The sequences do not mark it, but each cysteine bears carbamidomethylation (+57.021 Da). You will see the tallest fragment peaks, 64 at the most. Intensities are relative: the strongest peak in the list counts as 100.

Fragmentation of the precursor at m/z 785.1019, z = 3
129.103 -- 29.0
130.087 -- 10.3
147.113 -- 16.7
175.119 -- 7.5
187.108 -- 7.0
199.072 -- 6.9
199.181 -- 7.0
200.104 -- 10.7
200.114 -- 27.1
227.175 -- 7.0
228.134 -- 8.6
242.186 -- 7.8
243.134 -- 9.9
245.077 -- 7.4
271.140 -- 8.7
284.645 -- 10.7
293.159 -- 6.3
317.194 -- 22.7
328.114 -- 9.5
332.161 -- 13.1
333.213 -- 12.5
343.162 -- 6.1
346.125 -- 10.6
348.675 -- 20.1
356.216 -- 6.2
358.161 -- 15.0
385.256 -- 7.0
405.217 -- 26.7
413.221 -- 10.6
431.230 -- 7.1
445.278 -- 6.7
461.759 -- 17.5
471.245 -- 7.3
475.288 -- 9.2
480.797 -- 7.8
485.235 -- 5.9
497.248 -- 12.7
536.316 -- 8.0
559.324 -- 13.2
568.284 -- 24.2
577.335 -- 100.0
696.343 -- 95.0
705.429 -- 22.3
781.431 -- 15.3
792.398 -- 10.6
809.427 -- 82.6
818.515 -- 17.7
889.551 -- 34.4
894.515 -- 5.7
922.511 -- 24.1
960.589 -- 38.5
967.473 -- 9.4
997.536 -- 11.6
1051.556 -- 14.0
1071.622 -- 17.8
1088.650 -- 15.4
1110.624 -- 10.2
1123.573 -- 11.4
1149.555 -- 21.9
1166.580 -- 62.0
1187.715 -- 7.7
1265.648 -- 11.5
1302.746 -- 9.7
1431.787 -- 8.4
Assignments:
147.11: y(1)+ +K
333.21: y(3)+ +SV
577.34: y(5)+ +PF
705.43: y(6)+ +K
818.52: y(7)+ +L
889.55: y(8)+ +A
445.28: y(8)++
960.59: y(9)+ +A
480.80: y(9)++
1088.65: y(10)+ +Q
1187.72: y(11)+ +V
1302.75: y(12)+ +D
1431.79: y(13)+ +E
200.11: b(1)+ +[Carbamyl]-R
497.25: b(4)+ +PEA
568.28: b(5)+ +A
284.65: b(5)++
696.34: b(6)+ +Q
348.68: b(6)++
809.43: b(7)+ +L
405.22: b(7)++
922.51: b(8)+ +L
461.76: b(8)++
1051.56: b(9)+ +E
1166.58: b(10)+ +D
1265.65: b(11)+ +V
129.10: y(1)-H2O+
130.09: y(1)-NH3+
559.32: y(5)-H2O+
1071.62: y(10)-NH3+
536.32: y(10)-NH3++
792.40: b(7)-NH3+
1149.56: b(10)-NH3+
781.43: a(7)+
894.52: a(8)+
187.11: int(SV)
199.18: int(LL-CO)
200.10: int(AQ)
227.18: int(LL)
228.13: int(VQ)
242.19: int(LK)
243.13: int(LE)
245.08: int(ED)
271.14: int(AAQ)
332.16: int(PFS)
343.16: int(DVQ)
356.22: int(LLE)
358.16: int(LED)
431.23: int(PFSV)
471.25: int(LLED)
Best candidate: [Carbamyl]-RPEAAQLLEDVQAALKPFSVK
Confidence: secure
Modifications: carbamylation on the N-terminus
Elemental formula: C105H173N29O32
Monoisotopic mass: 2352.2801 Da
Error: +1.6 ppm
Matched intensity: 88%
From protein: Cysteine--tRNA ligase, cytoplasmic (CARS1, P49589)

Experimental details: The sample originates from Homo sapiens. Sample details: clinical group: histologically normal; time: adult; material: CD4+ T cells; extract: basic reversed-phase peptide fractionation; method: basic reversed-phase fractionation, LTQ Orbitrap Elite; fraction: 02. Digestion: trypsin. Fragmentation method: HCD.